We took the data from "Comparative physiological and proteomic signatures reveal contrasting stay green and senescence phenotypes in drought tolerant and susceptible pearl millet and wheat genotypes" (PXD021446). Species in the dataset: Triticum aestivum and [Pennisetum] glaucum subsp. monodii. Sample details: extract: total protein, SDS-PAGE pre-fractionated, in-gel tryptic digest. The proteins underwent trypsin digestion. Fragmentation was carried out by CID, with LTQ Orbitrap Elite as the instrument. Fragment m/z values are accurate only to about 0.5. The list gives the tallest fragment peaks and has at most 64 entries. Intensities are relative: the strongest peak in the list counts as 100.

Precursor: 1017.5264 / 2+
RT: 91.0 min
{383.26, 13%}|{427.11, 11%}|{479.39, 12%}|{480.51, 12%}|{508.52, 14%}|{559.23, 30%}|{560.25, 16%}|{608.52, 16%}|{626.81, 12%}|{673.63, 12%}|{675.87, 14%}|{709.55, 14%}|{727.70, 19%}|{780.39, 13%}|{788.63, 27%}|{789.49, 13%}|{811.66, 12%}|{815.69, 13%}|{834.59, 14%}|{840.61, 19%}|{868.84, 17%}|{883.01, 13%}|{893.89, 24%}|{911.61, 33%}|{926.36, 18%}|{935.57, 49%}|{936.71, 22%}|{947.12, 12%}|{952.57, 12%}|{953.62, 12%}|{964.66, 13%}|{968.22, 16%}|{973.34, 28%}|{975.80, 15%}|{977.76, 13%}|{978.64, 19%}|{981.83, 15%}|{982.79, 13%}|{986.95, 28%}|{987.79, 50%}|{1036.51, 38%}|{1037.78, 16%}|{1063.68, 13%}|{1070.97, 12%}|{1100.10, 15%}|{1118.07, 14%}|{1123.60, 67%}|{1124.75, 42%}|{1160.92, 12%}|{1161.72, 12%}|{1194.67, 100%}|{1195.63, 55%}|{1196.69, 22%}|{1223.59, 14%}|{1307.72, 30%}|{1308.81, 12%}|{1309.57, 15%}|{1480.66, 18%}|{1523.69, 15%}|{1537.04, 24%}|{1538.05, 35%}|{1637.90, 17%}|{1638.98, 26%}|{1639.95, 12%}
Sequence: LALVTGGDIASTFDNPESVK
Probability: 0.99
Other candidates: nothing close
Modifications: none
Chemical formula: C89H144N22O32
Theoretical neutral mass: 2033.0317 Da
Precursor mass error: +3.2 ppm
Observed mass: 2033.038 Da
Residues the ladder does not order: L1-V4, T5-D8, D14-N15, P16-K20
Matched peaks:
559.23,y5
788.63,y7
935.57,y8
1036.51,y9
1123.60,y10
1194.67,y11
1307.72,y12
1637.90,y16
840.61,b9
911.61,b10
709.55,b8-H2O
789.49,y7 isotope
936.71,y8 isotope
1124.75,y10 isotope
1195.63,y11 isotope
1308.81,y12 isotope